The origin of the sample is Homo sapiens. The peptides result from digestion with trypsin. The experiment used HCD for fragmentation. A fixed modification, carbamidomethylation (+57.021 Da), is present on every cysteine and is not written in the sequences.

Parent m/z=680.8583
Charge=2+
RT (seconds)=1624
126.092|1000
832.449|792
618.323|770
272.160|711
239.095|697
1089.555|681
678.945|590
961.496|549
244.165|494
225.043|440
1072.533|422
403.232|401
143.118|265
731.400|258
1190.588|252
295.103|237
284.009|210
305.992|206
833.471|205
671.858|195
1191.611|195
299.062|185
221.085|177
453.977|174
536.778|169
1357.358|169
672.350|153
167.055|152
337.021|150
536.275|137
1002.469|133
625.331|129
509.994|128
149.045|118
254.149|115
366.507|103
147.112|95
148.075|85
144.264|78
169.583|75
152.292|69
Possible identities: {"[Acetyl]-KTQETLSQAGQK": "95%"}
Calculated monoisotopic mass: 1359.6994 Da; Precursor mass error: +1.9 ppm; Share of listed intensity explained: 53%; Backbone bonds with an ion: 8 of 11; Order taken from the database: S7-Q8, A9-Q11
Annotated peaks: y8 at 832.449 | y6 at 618.323 | b2 at 272.160 | y10 at 1089.555 | y9 at 961.496 | a2 at 244.165 | y10-17 at 1072.533 | y4 at 403.232 | a1 at 143.118 | y7 at 731.400 | y11 at 1190.588 | precursor-18^2 at 671.858 | y10-18^2 isotope at 536.778 | precursor-17^2 at 672.350 | y10-18^2 at 536.275 | b2-18 at 254.149 | y1 at 147.112